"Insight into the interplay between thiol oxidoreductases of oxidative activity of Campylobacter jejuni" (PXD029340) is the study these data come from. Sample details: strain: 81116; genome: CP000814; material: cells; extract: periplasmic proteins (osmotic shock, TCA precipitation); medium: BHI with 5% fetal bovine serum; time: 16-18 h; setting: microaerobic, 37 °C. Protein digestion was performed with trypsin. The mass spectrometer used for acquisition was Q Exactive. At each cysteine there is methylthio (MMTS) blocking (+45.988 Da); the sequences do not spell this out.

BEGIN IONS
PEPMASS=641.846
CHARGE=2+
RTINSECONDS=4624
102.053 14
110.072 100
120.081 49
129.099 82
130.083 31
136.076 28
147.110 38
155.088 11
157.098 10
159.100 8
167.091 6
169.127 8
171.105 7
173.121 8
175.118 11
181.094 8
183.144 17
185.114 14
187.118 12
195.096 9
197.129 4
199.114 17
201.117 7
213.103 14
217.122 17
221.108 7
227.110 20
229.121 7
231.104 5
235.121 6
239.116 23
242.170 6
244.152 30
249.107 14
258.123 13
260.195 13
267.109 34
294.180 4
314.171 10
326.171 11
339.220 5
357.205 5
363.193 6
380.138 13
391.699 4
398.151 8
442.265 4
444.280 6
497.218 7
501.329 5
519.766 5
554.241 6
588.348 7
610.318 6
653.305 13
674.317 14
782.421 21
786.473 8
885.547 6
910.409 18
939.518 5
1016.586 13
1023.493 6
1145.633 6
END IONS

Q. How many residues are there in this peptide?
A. Residue count: 11.

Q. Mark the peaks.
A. Imm-H at 110.072, y1+ at 147.110, b2+ at 267.109, a2+ at 239.116, b8+ at 910.409, b3-H2O+ at 380.138, y9+ at 1016.586, y2+ at 260.195, b6+ at 653.305, y7+ at 786.473, b3+ at 398.151, b4+ at 497.218, y10+ at 1145.633, b5+ at 554.241, b9+ at 1023.493, y8+ at 885.547, y4+ at 501.329

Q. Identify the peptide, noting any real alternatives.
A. HEMVGVEQILK
How sure: 99%

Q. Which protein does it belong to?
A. Thioredoxin reductase (trxB, A0A5Y8S5L8), residues 76 to 86; the same sequence is also encoded elsewhere (other genes: 4).

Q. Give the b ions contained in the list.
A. b2, b3, b4, b5, b6, b8 and b9.

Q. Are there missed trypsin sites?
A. There are none.

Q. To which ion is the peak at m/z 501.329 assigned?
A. The ion observed at m/z 501.329 is y4+. It represents the last 4 residues (QILK), charge 1+.